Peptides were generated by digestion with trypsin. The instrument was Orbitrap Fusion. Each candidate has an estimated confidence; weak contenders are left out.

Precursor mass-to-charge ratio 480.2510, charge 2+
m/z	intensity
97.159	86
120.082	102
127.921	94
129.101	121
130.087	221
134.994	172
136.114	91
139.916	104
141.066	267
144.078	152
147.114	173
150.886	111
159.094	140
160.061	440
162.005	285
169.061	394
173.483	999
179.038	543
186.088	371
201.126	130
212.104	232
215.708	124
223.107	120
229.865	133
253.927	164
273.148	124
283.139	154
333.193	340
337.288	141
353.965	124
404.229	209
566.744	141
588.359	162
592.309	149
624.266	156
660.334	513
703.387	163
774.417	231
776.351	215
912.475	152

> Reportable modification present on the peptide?
Negative.

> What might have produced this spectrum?
ANADALAWK (99%)

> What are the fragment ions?
b2-NH3 at 169.061, b2 at 186.088, y2 at 333.193, y7 at 774.417, y1-NH3 at 130.087, y3 at 404.229, y1 at 147.114, y6 at 703.387, y5 at 588.359, immonium W at 159.094, y1-H2O at 129.101

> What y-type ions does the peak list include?
y1, y2, y3, y5, y6 and y7.

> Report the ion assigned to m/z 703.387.
Peak at m/z 703.387, assigned y6: the last 6 residues (DALAWK), charge 1+.

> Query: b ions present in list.
b2.